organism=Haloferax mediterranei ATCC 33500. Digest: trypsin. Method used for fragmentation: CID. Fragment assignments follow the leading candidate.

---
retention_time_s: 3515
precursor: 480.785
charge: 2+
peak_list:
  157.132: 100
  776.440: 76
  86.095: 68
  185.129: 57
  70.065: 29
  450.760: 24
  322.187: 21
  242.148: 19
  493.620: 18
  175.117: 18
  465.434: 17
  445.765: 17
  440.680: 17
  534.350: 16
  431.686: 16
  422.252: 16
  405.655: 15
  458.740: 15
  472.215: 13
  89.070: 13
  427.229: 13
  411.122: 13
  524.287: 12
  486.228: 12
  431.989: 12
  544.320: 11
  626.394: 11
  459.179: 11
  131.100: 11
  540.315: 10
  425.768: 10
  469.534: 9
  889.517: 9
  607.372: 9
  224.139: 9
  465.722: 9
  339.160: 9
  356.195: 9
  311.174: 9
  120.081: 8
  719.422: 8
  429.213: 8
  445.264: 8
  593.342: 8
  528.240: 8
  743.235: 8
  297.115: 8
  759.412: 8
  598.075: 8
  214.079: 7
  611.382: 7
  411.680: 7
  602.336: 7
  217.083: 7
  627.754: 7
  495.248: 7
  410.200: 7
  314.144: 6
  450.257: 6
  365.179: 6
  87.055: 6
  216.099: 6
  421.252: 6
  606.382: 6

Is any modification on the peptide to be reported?
No.

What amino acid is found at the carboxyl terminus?
Arginine (R)

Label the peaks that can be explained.
175.117  y1
322.187  y2
421.252  y3
534.350  y4
719.422  y6
776.440  y7
889.517  y8
445.264  y8^2
185.129  b2
242.148  b3
356.195  b4
427.229  b5
540.315  b6
759.412  y7-NH3
224.139  b3-H2O
339.160  b4-NH3
410.200  b5-NH3
157.132  a2
86.095  imm L/I
87.055  imm N
120.081  imm F

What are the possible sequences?
AIGNALVFR
Certainty: 0.99

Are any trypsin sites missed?
No.

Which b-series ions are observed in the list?
b2, b3, b4, b5 and b6.